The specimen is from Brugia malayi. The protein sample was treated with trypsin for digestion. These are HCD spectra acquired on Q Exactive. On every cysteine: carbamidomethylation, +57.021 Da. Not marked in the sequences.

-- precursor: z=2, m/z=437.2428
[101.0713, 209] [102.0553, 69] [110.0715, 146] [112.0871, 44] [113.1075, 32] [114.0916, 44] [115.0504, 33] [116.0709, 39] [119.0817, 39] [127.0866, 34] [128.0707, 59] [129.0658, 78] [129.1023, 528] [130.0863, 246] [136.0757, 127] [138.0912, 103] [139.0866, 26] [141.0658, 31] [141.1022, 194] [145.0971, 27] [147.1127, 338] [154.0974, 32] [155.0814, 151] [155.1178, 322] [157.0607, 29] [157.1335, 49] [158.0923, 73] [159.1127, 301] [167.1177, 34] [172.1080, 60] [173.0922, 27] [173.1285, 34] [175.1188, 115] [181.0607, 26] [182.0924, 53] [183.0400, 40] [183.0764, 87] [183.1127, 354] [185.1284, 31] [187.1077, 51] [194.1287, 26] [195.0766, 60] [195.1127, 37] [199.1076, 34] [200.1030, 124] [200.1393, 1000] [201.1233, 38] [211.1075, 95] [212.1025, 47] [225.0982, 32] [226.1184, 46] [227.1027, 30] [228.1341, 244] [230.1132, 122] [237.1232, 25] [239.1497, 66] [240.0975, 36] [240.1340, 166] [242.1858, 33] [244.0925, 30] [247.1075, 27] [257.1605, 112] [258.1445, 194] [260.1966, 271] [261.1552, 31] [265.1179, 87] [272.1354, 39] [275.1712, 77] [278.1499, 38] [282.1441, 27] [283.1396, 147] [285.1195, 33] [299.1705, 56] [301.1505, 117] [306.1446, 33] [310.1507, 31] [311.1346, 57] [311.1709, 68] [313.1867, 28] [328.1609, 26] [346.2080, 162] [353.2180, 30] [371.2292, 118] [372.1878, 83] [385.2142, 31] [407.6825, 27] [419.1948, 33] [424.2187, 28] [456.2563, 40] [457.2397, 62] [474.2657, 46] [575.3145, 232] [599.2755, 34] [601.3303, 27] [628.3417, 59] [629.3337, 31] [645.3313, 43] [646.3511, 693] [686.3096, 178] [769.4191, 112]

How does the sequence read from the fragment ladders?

Taking the precursor at m/z 437.2428 with its charge of 2+, we get a neutral mass of 872.471 Da.

y series, C-terminal residue first, counted from water plus a proton (19.018):
y1 147.1127: +128.0949 = K
y2 275.1712: +128.0585 = Q
y3 346.2080: +71.0368 = A
y4 474.2657: +128.0577 = Q
y5 575.3145: +101.0488 = T
y6 646.3511: +71.0366 = A
Interval from the last y ion to the full peptide (MH+): 227.13 = perhaps A + R, or L/I + N, or Q + V (order unknown)

b ladder, read from the N-terminal end, beginning with a proton (1.007):
b2 228.1341: +227.1268 = perhaps A + R, or L/I + N, or Q + V (order unknown)
b3 299.1705: +71.0364 = A

These singly charged ions give only part of the sequence: <gap 227.1268>ATQAQK.

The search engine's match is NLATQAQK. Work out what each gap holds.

Gap 227.1268 -> NL (227.127)
The peptide's calculated mass is 872.472 Da.

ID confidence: confident, 99%
Interpreted peaks: {"101.0713": "immonium Q", "129.1023": "y1-H2O", "130.0863": "y1-NH3", "147.1127": "y1", "200.1393": "a2", "211.1075": "b2-NH3", "228.1341": "b2", "257.1605": "y2-H2O", "258.1445": "y2-NH3", "275.1712": "y2", "282.1441": "b3-NH3", "283.1396": "int ATQ-H2O", "299.1705": "b3", "301.1505": "int ATQ", "328.1609": "int QAQ", "346.2080": "y3", "372.1878": "int ATQA", "456.2563": "y4-H2O", "457.2397": "y4-NH3", "474.2657": "y4", "575.3145": "y5", "628.3417": "y6-H2O", "646.3511": "y6"}